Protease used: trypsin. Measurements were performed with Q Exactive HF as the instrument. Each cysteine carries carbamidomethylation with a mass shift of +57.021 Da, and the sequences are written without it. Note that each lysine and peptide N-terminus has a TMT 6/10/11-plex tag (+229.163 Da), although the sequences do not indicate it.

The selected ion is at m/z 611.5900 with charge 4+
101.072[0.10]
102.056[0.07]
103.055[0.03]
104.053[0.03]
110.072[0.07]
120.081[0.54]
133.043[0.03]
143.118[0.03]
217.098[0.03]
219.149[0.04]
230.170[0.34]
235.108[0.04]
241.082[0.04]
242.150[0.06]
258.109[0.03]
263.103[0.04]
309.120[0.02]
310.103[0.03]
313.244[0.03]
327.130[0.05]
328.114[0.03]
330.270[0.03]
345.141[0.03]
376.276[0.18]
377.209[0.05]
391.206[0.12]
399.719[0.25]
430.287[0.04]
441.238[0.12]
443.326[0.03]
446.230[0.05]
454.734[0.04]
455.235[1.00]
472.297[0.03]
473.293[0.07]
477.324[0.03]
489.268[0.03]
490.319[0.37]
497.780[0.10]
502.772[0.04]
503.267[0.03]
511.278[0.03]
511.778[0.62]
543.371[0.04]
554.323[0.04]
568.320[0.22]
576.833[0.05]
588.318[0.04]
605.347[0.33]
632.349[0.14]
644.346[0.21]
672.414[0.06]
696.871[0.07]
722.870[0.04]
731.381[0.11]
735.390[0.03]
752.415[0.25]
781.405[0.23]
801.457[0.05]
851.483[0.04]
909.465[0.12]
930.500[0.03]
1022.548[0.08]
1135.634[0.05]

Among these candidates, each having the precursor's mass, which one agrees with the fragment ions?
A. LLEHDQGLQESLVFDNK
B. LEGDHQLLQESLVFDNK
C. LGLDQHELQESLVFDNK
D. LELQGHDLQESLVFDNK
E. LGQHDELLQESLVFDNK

Candidate B: LEGDHQLLQESLVFDNK.

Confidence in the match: 0.99
Matched peaks: b6 2+ 455.235, b7 2+ 511.778, immonium F 120.081, y2 490.319, cleaved tag 230.170, y3 605.347, y4 752.415, b5 781.405, b8 2+ 568.320, b4 644.346, y1 376.276, b9 2+ 632.349, b5 2+ 391.206, b6 909.465, b11-H2O 2+ 731.381, immonium Q 101.072, b7 1022.548, immonium H 110.072, b10 2+ 696.871, y2-NH3 473.293, immonium E 102.056, internal QL 242.150, internal QES-H2O 327.130, b6-H2O 2+ 446.230, b8 1135.634, y5 851.483, b7-H2O 2+ 502.772, y3-NH3 588.318, internal FD 263.103, internal FD-CO 235.108, internal QE 258.109, b2 472.297, b7-NH3 2+ 503.267, internal QES 345.141, y4-NH3 735.390